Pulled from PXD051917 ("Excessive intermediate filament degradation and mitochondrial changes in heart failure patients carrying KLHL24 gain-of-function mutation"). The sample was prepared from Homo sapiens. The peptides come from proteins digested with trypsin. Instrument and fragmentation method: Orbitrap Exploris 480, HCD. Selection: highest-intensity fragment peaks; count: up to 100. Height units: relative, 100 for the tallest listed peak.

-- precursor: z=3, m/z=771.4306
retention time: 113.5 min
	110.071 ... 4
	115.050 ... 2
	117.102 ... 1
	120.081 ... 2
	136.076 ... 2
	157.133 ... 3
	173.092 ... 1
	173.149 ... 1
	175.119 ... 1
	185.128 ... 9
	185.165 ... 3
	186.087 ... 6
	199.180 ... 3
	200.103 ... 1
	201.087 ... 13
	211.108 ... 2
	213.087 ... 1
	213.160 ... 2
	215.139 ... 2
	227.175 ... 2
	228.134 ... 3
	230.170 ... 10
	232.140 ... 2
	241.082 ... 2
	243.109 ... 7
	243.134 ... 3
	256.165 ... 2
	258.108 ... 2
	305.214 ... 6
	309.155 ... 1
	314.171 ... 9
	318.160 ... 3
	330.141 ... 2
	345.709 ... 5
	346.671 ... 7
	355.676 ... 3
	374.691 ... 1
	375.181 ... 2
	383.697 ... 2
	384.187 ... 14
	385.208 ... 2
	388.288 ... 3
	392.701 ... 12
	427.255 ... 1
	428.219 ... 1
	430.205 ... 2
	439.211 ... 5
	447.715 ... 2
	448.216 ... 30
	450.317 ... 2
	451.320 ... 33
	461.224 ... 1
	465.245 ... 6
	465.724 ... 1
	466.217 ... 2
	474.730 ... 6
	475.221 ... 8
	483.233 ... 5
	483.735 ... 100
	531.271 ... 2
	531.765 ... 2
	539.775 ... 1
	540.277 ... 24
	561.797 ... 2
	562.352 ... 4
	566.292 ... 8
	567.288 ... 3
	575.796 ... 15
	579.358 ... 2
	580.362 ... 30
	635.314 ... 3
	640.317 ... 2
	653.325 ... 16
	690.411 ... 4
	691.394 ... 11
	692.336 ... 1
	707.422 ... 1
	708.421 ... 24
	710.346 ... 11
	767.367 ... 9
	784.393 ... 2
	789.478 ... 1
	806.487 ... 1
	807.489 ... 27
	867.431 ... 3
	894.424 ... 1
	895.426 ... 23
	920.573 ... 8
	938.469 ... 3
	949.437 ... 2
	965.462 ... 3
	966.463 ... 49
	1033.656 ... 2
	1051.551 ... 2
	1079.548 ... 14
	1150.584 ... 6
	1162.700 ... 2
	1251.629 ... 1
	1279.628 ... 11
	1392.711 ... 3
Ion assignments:
451.320 → y1 +K(tmtpro)
580.362 → y2 +E
708.421 → y3 +Q
807.489 → y4 +V
920.573 → y5 +I
1033.656 → y6 +L
1162.700 → y7 +E
465.245 → b1 +(tmtpro)-C(cam)
566.292 → b2 +T
653.325 → b3 +S
710.346 → b4 +G
767.367 → b5 +G
895.426 → b6 +Q
966.463 → b7 +A
1079.548 → b8 +L
1150.584 → b9 +A
1279.628 → b10 +E
1392.711 → b11 +L
562.352 → y2-H2O
690.411 → y3-H2O
691.394 → y3-NH3
345.709 → y3-H2O++
789.478 → y4-H2O
635.314 → b3-H2O
692.336 → b4-H2O
949.437 → b7-NH3
867.431 → a6
938.469 → a7
1051.551 → a8
1251.629 → a10
115.050 → int GG
157.133 → int AL-CO
173.092 → int AE-CO
185.128 → int AL
185.165 → int IV-CO
186.087 → int GQ
199.180 → int LI-CO
200.103 → int QA
201.087 → int AE
213.160 → int IV
215.139 → int EL-CO
227.175 → int LI
228.134 → int VQ
243.109 → int GGQ
243.134 → int EL
256.165 → int ALA
258.108 → int QE
314.171 → int LAE
330.141 → int SGGQ
385.208 → int ALAE
427.255 → int LAEL
305.214 → whole tag
Possible sequences:
1. (tmtpro)-C(cam)TSGGQALAELIVQEK(tmtpro), probability 99%
Modifications: a TMTpro tag on the N-terminus, carbamidomethylation on C1 and a TMTpro tag on K16 | Elemental formula: C87[13C]14H172N22[15N]4O32S | Mass error: -0.1 ppm | Explained intensity: 57% | Bond coverage: 15 of 15 | From protein: Myosin-binding protein C, cardiac-type (MYBPC3, Q14896) | Taxon: Homo sapiens | Precursor neutral mass: 2311.270 Da | Peptide ends: one end was not made by the enzyme | Residues whose order the peaks leave open: none